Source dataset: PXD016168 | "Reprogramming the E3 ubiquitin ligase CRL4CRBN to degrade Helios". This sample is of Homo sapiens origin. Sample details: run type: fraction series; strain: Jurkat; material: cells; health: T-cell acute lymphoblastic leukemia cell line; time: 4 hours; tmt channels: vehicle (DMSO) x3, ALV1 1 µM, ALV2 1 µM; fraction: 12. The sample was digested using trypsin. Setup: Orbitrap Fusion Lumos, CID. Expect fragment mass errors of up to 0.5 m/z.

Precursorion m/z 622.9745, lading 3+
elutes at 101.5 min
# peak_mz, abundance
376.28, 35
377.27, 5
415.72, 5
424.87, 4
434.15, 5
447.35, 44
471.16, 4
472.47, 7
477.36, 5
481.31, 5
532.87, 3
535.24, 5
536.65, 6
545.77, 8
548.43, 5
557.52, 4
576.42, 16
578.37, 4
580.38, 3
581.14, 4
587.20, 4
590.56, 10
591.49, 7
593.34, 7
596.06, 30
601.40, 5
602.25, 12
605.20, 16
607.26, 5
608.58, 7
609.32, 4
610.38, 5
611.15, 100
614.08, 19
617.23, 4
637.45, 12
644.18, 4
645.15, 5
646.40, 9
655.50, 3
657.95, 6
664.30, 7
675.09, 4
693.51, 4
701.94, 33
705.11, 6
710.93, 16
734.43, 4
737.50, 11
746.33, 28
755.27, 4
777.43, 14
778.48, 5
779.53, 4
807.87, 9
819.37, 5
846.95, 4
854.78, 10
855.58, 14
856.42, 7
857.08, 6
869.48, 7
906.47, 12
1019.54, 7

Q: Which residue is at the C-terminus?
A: Lysine (K)

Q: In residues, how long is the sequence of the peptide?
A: It has 15 residues.

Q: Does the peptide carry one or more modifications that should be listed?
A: Yes, it carries oxidation on M1 and a TMT 6/10/11-plex tag on K15.

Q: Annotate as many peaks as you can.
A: 376.28 [y1+ +K(+229.16)] | 447.35 [y2+ +A] | 576.42 [y3+ +E] | 734.43 [y5+ +GT] | 481.31 [y7++ +LN] | 545.77 [y8++ +E] | 602.25 [y9++ +L] | 535.24 [b5+] | 664.30 [b6+ +E] | 777.43 [b7+ +L] | 906.47 [b8+ +E] | 1019.54 [b9+ +L] | 596.06 [b11++ +NG] | 646.40 [b12++ +T] | 710.93 [b13++ +E] | 746.33 [b14++ +A] | 637.45 [b12-H2O++] | 701.94 [b13-H2O++] | 737.50 [b14-H2O++] | 377.27 [y1+ M+1] | 778.48 [b7+ M+1]

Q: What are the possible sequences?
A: M(+15.99)SGGWELELNGTEAK(+229.16)
Probability correct: 98%

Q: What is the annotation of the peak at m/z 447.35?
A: Peak at m/z 447.35, assigned y2+: the last 2 residues (AK), charge 1+.

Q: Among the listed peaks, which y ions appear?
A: y1, y2, y3, y5, y7, y8 and y9.